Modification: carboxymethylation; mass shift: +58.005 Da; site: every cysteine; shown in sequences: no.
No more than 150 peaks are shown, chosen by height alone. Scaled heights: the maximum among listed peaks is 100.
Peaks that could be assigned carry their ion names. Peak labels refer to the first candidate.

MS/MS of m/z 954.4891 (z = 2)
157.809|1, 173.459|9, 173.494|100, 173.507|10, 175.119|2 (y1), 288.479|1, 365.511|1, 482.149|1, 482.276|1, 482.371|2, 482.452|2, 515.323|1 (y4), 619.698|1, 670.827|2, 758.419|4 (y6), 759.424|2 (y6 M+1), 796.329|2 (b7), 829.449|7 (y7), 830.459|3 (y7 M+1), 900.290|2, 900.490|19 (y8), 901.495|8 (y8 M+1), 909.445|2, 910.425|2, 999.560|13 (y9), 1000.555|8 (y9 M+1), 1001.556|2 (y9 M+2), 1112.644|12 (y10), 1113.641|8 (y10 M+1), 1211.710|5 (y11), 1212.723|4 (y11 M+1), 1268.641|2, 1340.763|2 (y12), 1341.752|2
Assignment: YSSTEEVLVAANEIVQR
Conf.: confident, 99%
PTMs: none
Elemental formula: C82H134N22O30
Error: +0.0 ppm
Intensity explained: 42%
Stretches of unproven order: Y1-E5, N12-E13, I14-Q16

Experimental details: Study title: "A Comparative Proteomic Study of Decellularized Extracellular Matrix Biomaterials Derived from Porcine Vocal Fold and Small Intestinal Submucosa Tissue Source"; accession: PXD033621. Species of origin: Sus scrofa. Sample conditions: material: small intestinal submucosa; treatment: decellularized (commercial). Digestion of the proteins employed trypsin. Data were collected on Orbitrap Fusion.